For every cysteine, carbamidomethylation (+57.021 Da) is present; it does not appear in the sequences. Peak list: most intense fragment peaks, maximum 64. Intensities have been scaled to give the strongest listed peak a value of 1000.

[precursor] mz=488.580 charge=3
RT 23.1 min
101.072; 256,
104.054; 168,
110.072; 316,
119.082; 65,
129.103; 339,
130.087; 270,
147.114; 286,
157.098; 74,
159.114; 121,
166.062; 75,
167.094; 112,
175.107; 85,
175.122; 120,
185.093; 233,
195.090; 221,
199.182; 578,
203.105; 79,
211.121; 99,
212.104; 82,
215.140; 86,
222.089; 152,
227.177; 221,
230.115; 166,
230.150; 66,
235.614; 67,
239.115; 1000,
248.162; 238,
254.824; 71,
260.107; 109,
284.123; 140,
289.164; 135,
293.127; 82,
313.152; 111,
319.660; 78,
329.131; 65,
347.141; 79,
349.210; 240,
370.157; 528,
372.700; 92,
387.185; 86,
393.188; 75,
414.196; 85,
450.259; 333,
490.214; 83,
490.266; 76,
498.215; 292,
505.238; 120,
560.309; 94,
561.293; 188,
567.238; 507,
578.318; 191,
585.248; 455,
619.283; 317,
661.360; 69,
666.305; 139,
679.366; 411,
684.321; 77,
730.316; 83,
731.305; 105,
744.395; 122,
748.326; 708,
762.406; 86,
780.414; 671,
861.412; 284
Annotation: {"y1": 147.11, "y2": 248.16, "y3": 349.21, "y3^2": 175.11, "y4": 450.26, "y5": 578.32, "y6": 679.37, "y7": 780.41, "b2": 239.12, "b3": 370.16, "b4": 498.22, "b5": 585.25, "b5^2": 293.13, "b6": 684.32, "b7^2": 393.19, "y1-H2O": 129.10, "y1-NH3": 130.09, "y2-H2O": 230.15, "y5-H2O": 560.31, "y5-NH3": 561.29, "y6-H2O": 661.36, "y7-H2O": 762.41, "b5-H2O": 567.24, "b5-H2O^2": 284.12, "b6-H2O": 666.31, "a2": 211.12, "internal TT-H2O": 185.09, "internal TT": 203.11, "internal TQ-H2O": 212.10, "internal TQ": 230.12, "internal MQ": 260.11, "internal MQS-H2O": 329.13, "internal MQS": 347.14, "imm Q": 101.07, "imm M": 104.05, "imm H": 110.07}
Best candidate: THMQSVTTQTTTK [firm]
Monoisotopic mass: 1462.7086 Da | Intensity explained: 66% | Cleavages seen: 11 of 12 | Source protein: Eukaryotic translation initiation factor 3 subunit A (RPG1A, Q59PL9) | Location: 240-252 | Species: Candida albicans | Measured neutral mass: 1462.718 Da
Likely also present: ILENSEGGR, charge 2, m/z 487.75; its peaks: y1 175.12, b2 227.18, y3 289.16, y5 505.24, y6 619.28, y7 748.33, y8 861.41

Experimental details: Species: Candida albicans. Cleavage enzyme: trypsin. The instrument was LTQ Orbitrap Elite, and the fragmentation method was HCD.